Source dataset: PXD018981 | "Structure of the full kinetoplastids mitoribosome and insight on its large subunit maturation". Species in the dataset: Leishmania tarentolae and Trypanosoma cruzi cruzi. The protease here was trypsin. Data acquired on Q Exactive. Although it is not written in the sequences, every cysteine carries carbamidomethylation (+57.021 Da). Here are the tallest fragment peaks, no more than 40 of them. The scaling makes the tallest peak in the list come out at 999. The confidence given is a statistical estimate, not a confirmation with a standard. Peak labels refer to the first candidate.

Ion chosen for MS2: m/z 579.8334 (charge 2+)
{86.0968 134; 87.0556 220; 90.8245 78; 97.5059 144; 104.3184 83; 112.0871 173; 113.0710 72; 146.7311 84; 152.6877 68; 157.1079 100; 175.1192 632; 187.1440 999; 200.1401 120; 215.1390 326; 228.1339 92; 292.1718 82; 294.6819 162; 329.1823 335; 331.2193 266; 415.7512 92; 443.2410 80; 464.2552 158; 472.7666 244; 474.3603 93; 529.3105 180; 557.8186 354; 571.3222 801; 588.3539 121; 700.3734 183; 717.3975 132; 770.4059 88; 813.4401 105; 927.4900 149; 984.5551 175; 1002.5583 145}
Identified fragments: 175.1192 is y1 +R; 331.2193 is y2 +R; 588.3539 is y4 +KE; 294.6819 is y4++; 717.3975 is y5 +E; 415.7512 is y6++ +I; 472.7666 is y7++ +N; 529.3105 is y8++ +L; 215.1390 is b2 +TL; 329.1823 is b3 +N; 984.5551 is b8; 157.1079 is y1-H2O; 443.2410 is y3-NH3; 700.3734 is y5-NH3; 927.4900 is y7-NH3; 464.2552 is y7-NH3++; 187.1440 is a2; 571.3222 is precursor-NH3++; 200.1401 is internal-LN-CO; 228.1339 is internal-LN; 86.0968 is Imm-L/I; 87.0556 is Imm-N; 112.0871 is Imm-R-NH3
Candidate: TLNIEKERR 99%
Molecular formula: C48H87N17O16
Calculated monoisotopic mass: 1157.6517 Da
Precursor error: +0.5 ppm
Matched intensity: 81%
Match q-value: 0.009
Neutral mass: 1157.652 Da
Order not shown by the fragments: K6-E7